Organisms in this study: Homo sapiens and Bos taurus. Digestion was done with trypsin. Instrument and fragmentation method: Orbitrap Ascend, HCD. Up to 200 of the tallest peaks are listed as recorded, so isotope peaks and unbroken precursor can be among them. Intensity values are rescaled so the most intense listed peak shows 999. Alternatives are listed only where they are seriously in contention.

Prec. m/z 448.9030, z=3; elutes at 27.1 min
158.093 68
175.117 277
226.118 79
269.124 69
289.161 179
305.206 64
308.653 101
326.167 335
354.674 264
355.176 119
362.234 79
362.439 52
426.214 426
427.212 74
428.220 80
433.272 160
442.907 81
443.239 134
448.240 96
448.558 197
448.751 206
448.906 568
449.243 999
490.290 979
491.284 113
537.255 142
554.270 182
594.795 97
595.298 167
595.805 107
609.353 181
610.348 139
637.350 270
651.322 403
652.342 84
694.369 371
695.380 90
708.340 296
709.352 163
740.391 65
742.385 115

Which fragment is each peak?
{"175.117": "y1 +R", "289.161": "y2 +N", "426.214": "y3 +H", "554.270": "y4 +Q", "651.322": "y5 +P", "326.167": "y5++", "708.340": "y6 +G", "354.674": "y6++", "428.220": "y7++ +F", "362.234": "b1 +(+304.21)-G", "433.272": "b2 +A", "490.290": "b3 +G", "637.350": "b4 +F", "694.369": "b5 +G", "158.093": "y1-NH3", "537.255": "y4-NH3", "269.124": "y4-NH3++", "442.907": "p-H2O+++", "443.239": "p-NH3+++", "448.906": "p+++", "226.118": "int(PQ)", "355.176": "y6++ isotope"}

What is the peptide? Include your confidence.
(+304.21)-GAGFGPQHNR
Probability: 0.99

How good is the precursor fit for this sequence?
Since the calculated m/z is 448.9079, the error works out to -11.0 ppm.

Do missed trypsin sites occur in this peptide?
Zero missed sites.